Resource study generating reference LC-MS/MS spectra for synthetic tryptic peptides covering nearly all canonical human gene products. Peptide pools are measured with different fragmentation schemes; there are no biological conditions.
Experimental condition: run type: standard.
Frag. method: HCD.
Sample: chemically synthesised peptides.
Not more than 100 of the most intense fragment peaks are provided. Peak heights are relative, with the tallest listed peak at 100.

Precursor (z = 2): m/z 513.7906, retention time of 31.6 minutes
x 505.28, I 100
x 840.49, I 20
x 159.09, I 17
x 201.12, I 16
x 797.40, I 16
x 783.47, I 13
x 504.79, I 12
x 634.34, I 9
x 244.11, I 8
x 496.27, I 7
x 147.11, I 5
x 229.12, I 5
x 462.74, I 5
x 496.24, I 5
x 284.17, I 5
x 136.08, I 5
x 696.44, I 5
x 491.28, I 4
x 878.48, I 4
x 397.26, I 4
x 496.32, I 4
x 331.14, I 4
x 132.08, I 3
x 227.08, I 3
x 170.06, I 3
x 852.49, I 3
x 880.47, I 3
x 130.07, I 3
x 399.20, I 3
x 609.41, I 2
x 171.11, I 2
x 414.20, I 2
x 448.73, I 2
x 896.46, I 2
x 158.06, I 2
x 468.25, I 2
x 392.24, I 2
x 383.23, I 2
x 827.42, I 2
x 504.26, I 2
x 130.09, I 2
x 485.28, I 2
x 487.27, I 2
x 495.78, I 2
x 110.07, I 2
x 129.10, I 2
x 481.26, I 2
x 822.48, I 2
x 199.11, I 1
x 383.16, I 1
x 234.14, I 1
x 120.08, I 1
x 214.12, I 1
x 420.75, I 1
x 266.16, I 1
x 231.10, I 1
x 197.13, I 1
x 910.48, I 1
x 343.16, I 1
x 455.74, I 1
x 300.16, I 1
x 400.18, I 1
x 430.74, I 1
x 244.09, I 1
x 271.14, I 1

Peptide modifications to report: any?
No modification to report.

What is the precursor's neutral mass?
The expression (m/z − 1.00728) × 2 evaluates to 1025.567 Da.

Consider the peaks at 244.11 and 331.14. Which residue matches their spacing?
The separation is 87.03, consistent with serine (S) at residue mass 87.03.

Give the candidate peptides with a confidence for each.
WGSSLVIHK [secure]

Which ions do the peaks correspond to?
505.28 → precursor-NH3 2+
840.49 → y8
159.09 → Imm-W
201.12 → internal-SL
783.47 → y7
504.79 → precursor-H2O 2+
244.11 → b2
147.11 → y1
284.17 → y2
696.44 → y6
397.26 → y3
496.32 → y4
331.14 → b3
880.47 → b8
609.41 → y5
392.24 → y7 2+
383.23 → y7-H2O 2+
130.09 → y1-NH3
110.07 → Imm-H
129.10 → y1-H2O
822.48 → y8-H2O
420.75 → y8 2+
266.16 → y2-H2O

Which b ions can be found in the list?
b2, b3 and b8.

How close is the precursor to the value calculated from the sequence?
The theoretical m/z is 513.7902, which gives an error of +0.8 ppm.

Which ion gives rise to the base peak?
The peak at m/z 505.28 comes from precursor-NH3 2+, that is, the whole peptide after loss of ammonia.